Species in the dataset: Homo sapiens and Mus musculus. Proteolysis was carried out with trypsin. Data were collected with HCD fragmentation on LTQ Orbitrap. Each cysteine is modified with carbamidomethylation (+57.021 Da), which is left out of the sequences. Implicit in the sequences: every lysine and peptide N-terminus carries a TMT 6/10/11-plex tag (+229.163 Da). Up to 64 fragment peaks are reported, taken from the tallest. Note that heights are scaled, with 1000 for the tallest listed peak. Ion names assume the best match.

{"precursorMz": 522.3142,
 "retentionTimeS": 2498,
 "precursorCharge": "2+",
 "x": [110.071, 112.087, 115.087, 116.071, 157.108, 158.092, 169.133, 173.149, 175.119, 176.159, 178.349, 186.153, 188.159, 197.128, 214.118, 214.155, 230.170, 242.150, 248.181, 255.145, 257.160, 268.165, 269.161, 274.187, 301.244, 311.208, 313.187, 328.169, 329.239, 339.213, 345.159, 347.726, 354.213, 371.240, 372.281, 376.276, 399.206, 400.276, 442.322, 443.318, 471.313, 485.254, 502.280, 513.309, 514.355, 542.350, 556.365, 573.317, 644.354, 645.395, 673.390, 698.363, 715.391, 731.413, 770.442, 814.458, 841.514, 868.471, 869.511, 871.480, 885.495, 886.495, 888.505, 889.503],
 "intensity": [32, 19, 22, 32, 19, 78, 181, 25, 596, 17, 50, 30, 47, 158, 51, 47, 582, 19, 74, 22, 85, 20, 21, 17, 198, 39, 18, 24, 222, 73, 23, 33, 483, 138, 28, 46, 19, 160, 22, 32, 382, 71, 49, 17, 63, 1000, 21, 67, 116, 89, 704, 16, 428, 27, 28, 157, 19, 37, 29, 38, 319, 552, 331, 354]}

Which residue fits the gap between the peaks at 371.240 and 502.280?
Gap of 131.040 observed, consistent with residue mass 131.040 for methionine (M).

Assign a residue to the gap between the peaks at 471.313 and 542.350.
Here the gap is 71.037, a match for alanine (A) with its residue mass of 71.037.

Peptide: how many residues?
The peptide is 8 residues long.

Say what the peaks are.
{"542.35": "b4", "673.39": "b5", "175.12": "y1", "230.17": "cleaved tag", "354.21": "y3-NH3", "715.39": "y7", "471.31": "b3", "329.24": "b1", "301.24": "a1", "169.13": "internal PV-CO", "400.28": "b2", "197.13": "internal PV", "371.24": "y3", "644.35": "y6", "645.40": "a5", "257.16": "y2-NH3", "158.09": "y1-NH3", "485.25": "y4-NH3", "573.32": "y5", "514.36": "a4", "214.12": "internal AAA", "502.28": "y4", "443.32": "a3", "869.51": "b7", "372.28": "a2", "770.44": "b6", "328.17": "internal MPV", "345.16": "internal AAAM", "112.09": "R-NH3 immonium", "157.11": "y1-H2O", "399.21": "internal AMPV", "841.51": "a7", "513.31": "precursor-H2O²⁺", "274.19": "y2", "698.36": "y7-NH3"}

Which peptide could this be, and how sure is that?
1. VAAAMPVR 0.99